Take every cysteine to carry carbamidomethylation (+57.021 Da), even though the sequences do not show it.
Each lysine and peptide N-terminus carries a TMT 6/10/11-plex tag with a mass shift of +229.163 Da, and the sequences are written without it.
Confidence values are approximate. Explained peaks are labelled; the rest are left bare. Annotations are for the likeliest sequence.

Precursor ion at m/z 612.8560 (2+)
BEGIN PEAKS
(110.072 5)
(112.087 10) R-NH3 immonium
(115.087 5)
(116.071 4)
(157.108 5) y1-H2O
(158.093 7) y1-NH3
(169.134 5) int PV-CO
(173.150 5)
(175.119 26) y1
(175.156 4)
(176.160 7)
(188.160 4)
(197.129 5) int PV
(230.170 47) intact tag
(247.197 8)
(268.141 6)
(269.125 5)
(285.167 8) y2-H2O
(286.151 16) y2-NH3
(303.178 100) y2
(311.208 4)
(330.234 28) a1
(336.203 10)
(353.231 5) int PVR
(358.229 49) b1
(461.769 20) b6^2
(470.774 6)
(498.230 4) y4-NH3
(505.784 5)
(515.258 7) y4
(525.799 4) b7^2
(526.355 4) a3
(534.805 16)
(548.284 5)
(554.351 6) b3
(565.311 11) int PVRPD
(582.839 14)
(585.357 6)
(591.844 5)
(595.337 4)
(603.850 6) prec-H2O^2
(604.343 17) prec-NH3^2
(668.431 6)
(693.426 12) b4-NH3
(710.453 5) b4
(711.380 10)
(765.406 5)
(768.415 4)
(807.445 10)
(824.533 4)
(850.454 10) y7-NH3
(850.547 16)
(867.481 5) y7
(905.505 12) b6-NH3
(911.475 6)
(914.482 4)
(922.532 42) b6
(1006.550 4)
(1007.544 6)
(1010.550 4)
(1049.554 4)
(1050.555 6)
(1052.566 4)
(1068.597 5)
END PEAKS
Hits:
1. QPVRPDQR 98%
Mods: only the fixed ones
Formula: C49[13C]4H90N17[15N]O15
Theoretical neutral mass: 1223.6938 Da
Share of listed intensity explained: 68%
Backbone bonds with an ion: 5 of 7
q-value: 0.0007
From protein: Striated muscle-specific serine/threonine-protein kinase (Speg, Q62407)
Neutral mass: 1223.697 Da

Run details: Species: Mus musculus. Sample details: material: skeletal muscle. The enzyme used for digestion was trypsin. Mass spectrometer used: Q Exactive HF.